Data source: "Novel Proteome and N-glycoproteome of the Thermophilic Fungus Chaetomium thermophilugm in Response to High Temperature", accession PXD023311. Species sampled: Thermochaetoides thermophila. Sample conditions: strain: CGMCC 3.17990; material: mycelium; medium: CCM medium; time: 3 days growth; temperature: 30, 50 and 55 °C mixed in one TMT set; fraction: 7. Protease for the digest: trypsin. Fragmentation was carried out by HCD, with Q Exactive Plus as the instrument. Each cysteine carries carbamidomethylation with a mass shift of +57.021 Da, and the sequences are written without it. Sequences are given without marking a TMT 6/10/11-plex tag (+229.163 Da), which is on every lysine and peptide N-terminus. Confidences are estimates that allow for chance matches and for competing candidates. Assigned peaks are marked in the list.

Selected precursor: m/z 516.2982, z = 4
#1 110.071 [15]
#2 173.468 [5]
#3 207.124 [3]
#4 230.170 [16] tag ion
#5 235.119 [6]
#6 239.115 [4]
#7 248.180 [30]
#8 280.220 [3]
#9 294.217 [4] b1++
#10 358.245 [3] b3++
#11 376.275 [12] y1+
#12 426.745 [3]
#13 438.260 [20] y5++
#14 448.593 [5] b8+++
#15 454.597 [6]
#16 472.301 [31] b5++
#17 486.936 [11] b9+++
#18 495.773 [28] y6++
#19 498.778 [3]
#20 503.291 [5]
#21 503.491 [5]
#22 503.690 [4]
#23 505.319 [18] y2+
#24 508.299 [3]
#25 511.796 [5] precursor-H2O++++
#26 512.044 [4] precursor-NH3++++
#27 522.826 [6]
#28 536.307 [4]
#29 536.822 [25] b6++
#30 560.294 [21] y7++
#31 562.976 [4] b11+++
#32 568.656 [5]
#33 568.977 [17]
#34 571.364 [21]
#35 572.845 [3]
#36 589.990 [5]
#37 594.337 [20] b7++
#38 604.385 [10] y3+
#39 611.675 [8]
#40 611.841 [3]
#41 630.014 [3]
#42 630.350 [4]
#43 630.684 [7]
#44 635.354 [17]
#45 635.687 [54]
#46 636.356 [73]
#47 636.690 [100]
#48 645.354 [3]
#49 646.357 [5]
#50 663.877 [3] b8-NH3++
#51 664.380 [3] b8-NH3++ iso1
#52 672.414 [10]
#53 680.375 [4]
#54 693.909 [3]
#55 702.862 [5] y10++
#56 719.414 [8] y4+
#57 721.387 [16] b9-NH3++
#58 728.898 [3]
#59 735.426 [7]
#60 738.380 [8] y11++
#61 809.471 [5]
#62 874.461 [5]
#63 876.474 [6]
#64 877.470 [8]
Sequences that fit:
- KAGLDEDRDVEK (confidence 99%)
Formula: C80[13C]12H155N20[15N]3O29
Monoisotopic mass: 2061.1675 Da
Precursor error: -1.8 ppm
Matched intensity: 37%
Backbone bonds with an ion: 10 of 11
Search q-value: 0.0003
Precursor neutral mass: 2061.164 Da